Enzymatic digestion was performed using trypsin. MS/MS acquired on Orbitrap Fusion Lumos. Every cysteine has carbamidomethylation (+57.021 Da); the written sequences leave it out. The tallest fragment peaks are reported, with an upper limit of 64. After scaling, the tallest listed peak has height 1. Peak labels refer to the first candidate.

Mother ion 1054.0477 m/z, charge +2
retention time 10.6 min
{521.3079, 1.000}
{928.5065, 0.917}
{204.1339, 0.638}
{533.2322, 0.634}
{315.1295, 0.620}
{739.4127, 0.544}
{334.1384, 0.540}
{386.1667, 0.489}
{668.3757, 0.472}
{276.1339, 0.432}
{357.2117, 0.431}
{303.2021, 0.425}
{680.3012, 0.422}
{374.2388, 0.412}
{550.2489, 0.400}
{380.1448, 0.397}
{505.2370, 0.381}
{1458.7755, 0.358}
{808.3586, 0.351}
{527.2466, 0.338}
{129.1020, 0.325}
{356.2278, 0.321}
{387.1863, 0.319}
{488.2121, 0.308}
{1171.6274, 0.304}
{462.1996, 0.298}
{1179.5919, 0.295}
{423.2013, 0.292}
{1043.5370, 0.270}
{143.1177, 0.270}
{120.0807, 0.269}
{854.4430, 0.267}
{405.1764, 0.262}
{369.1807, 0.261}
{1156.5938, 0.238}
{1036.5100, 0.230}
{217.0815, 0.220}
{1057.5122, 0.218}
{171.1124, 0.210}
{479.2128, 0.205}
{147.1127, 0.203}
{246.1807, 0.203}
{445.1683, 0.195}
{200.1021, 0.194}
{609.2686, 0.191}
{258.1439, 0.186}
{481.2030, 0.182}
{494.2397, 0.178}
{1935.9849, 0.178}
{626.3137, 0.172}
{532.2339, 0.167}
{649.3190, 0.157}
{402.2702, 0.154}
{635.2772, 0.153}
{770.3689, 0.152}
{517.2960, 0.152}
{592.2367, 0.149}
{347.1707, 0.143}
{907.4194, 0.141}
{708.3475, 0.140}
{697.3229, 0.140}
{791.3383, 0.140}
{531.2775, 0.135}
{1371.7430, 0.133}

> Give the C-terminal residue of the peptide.
It is lysine (K).

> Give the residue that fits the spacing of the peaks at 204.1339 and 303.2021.
A gap of 99.0682 fits valine (V), residue mass 99.0684.

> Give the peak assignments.
129.1020,y1-H2O
143.1177,a2
147.1127,y1
171.1124,b2
204.1339,y2
258.1439,b3
303.2021,y3
357.2117,int(IKD)
380.1448,int(SEY)
387.1863,b4
402.2702,y4
479.2128,int(VSEY)
517.2960,y5
527.2466,int(PSNLD)
532.2339,b5-H2O
550.2489,b5
626.3137,int(PSNLDV)
649.3190,b6
928.5065,y9
1043.5370,y10
1171.6274,y11
1179.5919,b11
1371.7430,y13
1458.7755,y14

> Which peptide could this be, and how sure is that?
AVSEYVSSIKDPSNLDVVGK
How sure: almost certain
Lower-ranked matches: none found

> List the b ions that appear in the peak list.
b2, b3, b4, b5, b6 and b11.